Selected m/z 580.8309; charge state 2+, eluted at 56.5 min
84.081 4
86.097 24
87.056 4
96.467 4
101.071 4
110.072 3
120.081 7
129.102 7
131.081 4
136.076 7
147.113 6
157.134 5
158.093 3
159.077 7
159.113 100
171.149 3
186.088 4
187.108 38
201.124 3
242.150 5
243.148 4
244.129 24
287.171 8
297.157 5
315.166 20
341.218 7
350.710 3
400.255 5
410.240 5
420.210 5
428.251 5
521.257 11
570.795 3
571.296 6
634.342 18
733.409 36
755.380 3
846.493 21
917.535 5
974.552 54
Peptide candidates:
#1 SVGAIVITGSEK	confident
Error: +2.1 ppm; Bonds covered: 8 of 11; Protein match: Probable enoyl-CoA hydratase, mitochondrial (WBGene00107196, A0A2A6C8S2); Protein positions: 153-164; Neutral mass: 1159.647 Da; Residues the ladder does not order: S1-V2, G9-E11
Fragment ions: 147.11: y1, 420.21: y4, 521.26: y5, 634.34: y6, 733.41: y7, 846.49: y8, 917.54: y9, 974.55: y10, 187.11: b2, 244.13: b3, 315.17: b4, 428.25: b5, 129.10: y1-H2O, 297.16: b4-H2O, 410.24: b5-H2O, 159.11: a2, 287.17: a4, 400.26: a5, 131.08: internal-TG-CO, 159.08: internal-TG, 242.15: internal-GAI, 341.22: internal-VGAI, 84.08: immonium K-NH3, 86.10: immonium L/I

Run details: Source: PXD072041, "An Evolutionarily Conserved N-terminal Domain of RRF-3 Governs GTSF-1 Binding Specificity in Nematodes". The study covers Caenorhabditis briggsae and Pristionchus pacificus. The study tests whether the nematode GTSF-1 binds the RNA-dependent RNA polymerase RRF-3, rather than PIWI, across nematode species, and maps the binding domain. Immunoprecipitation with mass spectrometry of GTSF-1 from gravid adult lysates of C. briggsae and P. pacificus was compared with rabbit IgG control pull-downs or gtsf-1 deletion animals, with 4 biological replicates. Recorded for this sample: material: whole animals (gravid adults); genotype: wild type; treatment: IgG control (rabbit IgG); time: adult; extract: immunoprecipitation. Proteolysis: trypsin. Instrument: Q Exactive Plus (fragmentation by HCD).